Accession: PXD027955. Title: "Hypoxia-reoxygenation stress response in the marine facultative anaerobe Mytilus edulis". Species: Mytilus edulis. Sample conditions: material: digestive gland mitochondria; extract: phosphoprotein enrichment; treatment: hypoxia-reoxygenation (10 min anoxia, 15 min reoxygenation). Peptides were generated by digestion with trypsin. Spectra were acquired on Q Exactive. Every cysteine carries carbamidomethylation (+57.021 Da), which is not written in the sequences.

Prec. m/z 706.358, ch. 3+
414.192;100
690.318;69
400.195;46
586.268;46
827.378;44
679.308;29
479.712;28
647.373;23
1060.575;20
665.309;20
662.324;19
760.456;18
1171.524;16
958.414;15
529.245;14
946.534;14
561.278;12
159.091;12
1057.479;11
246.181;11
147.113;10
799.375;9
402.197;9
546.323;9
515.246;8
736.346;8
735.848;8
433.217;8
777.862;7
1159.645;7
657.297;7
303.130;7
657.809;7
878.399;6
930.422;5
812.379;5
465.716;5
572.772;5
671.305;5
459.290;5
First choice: RFEQEHMVNWITSNVVK - 0.99
Mods: none
Calculated monoisotopic mass: 2116.0524 Da
Bonds covered: 13 of 16
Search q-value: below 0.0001
Annotation:
147.113: y1
246.181: y2
459.290: y4
546.323: y5
647.373: y6
760.456: y7
946.534: y8
1060.575: y9
1159.645: y10
433.217: b3
561.278: b4
690.318: b5
827.378: b6
414.192: b6(2+)
958.414: b7
479.712: b7(2+)
1057.479: b8
529.245: b8(2+)
1171.524: b9
586.268: b9(2+)
679.308: b10(2+)
735.848: b11(2+)
777.862: b12-NH3(2+)
878.399: b14-NH3(2+)
662.324: a5
930.422: a7
303.130: internal TSN
400.195: internal VNW
402.197: internal TSNV
159.091: Imm-W
736.346: b11(2+) iso1